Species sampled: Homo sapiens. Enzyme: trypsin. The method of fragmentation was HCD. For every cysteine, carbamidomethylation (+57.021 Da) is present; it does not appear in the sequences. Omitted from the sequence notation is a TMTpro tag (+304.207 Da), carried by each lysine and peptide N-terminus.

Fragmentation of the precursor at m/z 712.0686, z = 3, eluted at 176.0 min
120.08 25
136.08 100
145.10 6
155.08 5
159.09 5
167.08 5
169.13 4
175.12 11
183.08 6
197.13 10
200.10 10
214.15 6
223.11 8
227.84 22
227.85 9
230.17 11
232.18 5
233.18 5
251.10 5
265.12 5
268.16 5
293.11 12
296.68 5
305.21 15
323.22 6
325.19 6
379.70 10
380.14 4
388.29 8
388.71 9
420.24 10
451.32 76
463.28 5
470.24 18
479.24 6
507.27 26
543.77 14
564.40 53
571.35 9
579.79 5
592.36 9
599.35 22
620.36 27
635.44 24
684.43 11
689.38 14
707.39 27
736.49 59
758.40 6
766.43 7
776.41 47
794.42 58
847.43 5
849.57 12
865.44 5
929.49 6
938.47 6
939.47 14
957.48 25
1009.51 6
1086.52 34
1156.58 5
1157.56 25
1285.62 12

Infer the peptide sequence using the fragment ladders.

The neutral mass of the precursor (m/z 712.0686, 3+) is 2133.184 Da.

y ions read from the C-terminal end; the starting point is water plus a proton (19.018):
y1 451.32: +432.30 = K(+304.21)
y2 564.40: +113.08 = L/I
y3 635.44: +71.04 = A
y4 736.49: +101.05 = T
y5 849.57: +113.08 = L/I
What remains between the final y ion and the whole peptide (MH+)? 1284.62 = a stretch of undetermined residues

Series: b; read from: N-terminus; start: a proton (1.007):
b1 420.24: +419.23 = D with the terminal +304.21
b2 507.27: +87.03 = S
b3 620.36: +113.09 = L/I
b4 707.39: +87.03 = S
b5 794.42: +87.03 = S
b6 957.48: +163.06 = Y
b7 1086.52: +129.04 = E
b8 1157.56: +71.04 = A
b9 1285.62: +128.06 = Q

This spectrum was matched to DSISSYEAQITALK, which has a computed mass of 2133.181 Da. The masses do not tell L from I, so that choice is not read from the ladders.

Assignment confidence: 99%
Marked peaks:
- imm(Y), 136.08
- int AQ, 200.10
- int SY-CO, 223.11
- int SY, 251.10
- int YE-CO, 265.12
- int YE, 293.11
- whole tag, 305.21
- int SYE, 380.14
- b1, 420.24
- y1, 451.32
- b2, 507.27
- y2, 564.40
- a3, 592.36
- b3, 620.36
- y3, 635.44
- b4-H2O, 689.38
- b4, 707.39
- y4, 736.49
- a5, 766.43
- b5-H2O, 776.41
- b5, 794.42
- y5, 849.57
- a6, 929.49
- b6-H2O, 939.47
- b6, 957.48
- b7, 1086.52
- b8, 1157.56
- b9, 1285.62